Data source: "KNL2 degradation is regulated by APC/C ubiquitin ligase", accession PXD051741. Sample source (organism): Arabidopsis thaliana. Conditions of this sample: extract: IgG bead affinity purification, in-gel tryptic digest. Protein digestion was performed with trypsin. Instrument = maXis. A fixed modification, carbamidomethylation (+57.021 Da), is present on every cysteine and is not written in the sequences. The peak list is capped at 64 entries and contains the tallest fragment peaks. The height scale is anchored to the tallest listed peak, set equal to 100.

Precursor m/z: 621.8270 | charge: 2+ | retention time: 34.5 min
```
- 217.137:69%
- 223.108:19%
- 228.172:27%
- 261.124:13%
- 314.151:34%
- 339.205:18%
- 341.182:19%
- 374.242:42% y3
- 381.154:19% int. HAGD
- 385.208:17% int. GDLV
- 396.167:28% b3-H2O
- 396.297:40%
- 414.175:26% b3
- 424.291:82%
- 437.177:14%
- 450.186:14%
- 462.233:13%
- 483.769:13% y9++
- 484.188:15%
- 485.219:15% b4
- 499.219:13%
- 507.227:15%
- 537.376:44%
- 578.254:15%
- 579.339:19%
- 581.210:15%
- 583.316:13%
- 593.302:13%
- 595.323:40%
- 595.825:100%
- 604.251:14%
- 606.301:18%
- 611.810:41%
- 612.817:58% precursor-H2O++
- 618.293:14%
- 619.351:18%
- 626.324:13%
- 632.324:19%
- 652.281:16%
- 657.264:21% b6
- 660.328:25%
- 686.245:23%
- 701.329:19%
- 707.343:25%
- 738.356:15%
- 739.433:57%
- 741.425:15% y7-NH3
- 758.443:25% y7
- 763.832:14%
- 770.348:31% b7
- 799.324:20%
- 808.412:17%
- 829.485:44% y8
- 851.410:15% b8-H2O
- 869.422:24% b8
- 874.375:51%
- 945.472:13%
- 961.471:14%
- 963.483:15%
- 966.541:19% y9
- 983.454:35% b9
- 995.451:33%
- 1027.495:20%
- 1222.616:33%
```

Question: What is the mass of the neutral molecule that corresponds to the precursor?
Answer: In daltons, 1241.639, from (m/z − 1.00728) × 2.

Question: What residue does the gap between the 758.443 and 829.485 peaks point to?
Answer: The distance between the peaks is 71.042, which fits the residue mass of alanine (A), 71.037.

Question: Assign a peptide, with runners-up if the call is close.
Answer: FEHAGDLVNIK
Confidence: 99%

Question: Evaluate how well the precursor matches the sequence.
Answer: Error -0.8 ppm vs. calculated m/z 621.8275.

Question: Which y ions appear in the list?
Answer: y3, y7, y8 and y9.